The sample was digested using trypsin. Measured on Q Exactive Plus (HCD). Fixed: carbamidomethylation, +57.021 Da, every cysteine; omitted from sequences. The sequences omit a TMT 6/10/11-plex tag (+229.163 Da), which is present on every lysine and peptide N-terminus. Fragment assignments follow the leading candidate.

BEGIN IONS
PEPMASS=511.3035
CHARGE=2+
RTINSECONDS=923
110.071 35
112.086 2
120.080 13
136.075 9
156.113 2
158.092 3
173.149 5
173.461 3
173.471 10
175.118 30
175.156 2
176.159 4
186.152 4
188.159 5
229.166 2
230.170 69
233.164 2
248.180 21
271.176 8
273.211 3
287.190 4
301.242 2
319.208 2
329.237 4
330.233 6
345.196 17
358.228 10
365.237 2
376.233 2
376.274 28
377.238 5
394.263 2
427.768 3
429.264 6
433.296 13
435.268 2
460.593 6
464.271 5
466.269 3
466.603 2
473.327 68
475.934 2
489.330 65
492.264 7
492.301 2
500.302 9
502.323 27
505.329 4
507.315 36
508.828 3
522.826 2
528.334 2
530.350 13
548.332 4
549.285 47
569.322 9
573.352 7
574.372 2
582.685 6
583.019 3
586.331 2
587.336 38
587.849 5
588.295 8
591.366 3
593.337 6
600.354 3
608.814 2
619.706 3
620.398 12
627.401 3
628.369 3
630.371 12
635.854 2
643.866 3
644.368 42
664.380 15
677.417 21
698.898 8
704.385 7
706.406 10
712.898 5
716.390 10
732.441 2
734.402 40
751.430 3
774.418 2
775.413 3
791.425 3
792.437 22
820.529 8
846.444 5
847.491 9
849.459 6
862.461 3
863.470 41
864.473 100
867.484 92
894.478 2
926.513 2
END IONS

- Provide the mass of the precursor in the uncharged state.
  First m/z − 1.00728, then × 2: 1020.592 Da.

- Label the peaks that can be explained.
  175.12 → y1
435.27 → y3
593.34 → y5
664.38 → y6
358.23 → b1
429.26 → b2
500.30 → b3
587.34 → b4
734.40 → b5
847.49 → b6
158.09 → y1-NH3
271.18 → y2-NH3
569.32 → b4-H2O
716.39 → b5-H2O
330.23 → a1
706.41 → a5
112.09 → R-NH3 immonium
120.08 → F immonium
230.17 → tag ion

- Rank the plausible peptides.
  QAASFIR - confident, 98%

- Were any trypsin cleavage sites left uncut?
  Zero missed sites.